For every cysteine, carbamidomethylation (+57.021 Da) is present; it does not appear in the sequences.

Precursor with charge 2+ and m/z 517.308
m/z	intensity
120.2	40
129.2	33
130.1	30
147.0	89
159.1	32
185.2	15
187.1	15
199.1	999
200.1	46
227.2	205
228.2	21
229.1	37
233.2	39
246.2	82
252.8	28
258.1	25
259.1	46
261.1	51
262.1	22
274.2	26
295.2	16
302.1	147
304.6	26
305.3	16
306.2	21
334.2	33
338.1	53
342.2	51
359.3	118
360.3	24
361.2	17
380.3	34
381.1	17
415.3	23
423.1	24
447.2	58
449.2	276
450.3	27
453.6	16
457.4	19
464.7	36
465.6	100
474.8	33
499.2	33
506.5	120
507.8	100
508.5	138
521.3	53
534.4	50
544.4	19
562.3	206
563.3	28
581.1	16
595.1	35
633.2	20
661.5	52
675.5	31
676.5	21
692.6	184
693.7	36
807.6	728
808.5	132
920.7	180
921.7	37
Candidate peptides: {"LLDWFLVK": "very high, 99%"}
PTMs: none
Calculated monoisotopic mass: 1032.6008 Da
Intensity explained: 61%
Precursor neutral mass: 1032.601 Da
Order taken from the database: none
Fragment ions: 199.1 = a(2) | 807.6 = y(6) | 227.2 = b(2) | 692.6 = y(5) | 920.7 = y(7) | 508.5 = precursor-H2O++ | 808.5 = y(6) M+1 | 506.5 = y(4) | 359.3 = y(3) | 147.0 = y(1) | 246.2 = y(2) | 120.2 = immonium F | 229.1 = y(2)-NH3 | 921.7 = y(7) M+1 | 693.7 = y(5) M+1 | 129.2 = y(1)-H2O | 159.1 = immonium W | 360.3 = y(3) M+1

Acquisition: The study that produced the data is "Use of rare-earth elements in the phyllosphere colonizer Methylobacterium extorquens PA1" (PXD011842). Sample species: Methylorubrum extorquens PA1. Conditions of this sample: strain: PA1; material: bacterial cells. The proteins were cleaved with trypsin. The peptide ions were fragmented by HCD; the mass spectrometer was Orbitrap Fusion. Fragments were measured at unit resolution, so match them within 0.5 m/z.